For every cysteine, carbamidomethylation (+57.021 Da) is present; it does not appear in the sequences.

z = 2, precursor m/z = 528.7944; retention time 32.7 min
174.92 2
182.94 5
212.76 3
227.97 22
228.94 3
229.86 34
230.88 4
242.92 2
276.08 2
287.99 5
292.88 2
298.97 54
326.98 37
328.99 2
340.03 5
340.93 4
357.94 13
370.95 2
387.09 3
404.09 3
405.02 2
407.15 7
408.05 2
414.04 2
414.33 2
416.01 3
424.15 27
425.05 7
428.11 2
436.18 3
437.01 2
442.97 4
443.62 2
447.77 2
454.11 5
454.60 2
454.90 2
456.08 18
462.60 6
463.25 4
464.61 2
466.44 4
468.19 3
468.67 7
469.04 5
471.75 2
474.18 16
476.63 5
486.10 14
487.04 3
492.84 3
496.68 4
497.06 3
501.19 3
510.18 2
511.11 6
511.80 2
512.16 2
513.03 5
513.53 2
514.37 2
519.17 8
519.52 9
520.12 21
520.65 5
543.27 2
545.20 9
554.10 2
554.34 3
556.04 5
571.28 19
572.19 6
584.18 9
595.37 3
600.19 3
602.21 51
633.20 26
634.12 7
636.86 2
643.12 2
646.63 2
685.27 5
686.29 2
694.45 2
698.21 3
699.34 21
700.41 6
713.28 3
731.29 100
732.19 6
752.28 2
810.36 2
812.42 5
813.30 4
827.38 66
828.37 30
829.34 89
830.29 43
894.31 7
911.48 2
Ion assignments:
- 227.97: b2+
- 229.86: y2+
- 340.03: y3-H2O+
- 357.94: y3+
- 407.15: b4-NH3+
- 408.05: b4-NH3+ 13C
- 424.15: b4+
- 425.05: b4+ 13C
- 486.10: y4+
- 487.04: y4+ 13C
- 519.52: precursor-H2O++
- 571.28: b5+
- 572.19: b5+ 13C
- 633.20: y5+
- 634.12: y5+ 13C
- 699.34: b6+
- 700.41: b6+ 13C
- 810.36: b7-NH3+
- 827.38: b7+
- 828.37: b7+ 13C
- 829.34: y7+
- 830.29: y7+ 13C
Sequence: KVPVFQQPN
Reliability: 99%
Modified residues: none
Precursor mass error: -2.0 ppm
Intensity explained: 46%
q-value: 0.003
Neutral mass: 1055.574 Da
Order not fixed by the main ion series: K1-V2, P3-V4, P8-N9

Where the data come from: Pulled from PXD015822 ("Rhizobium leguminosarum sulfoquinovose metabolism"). Source organism: Rhizobium cf. leguminosarum. Sample conditions: material: whole cell lysate; treatment: sulfoquinovose. enzyme=trypsin. How were the spectra acquired? On LTQ Orbitrap Elite, using CID. Fragment masses are of low resolution, good to about 0.5 m/z.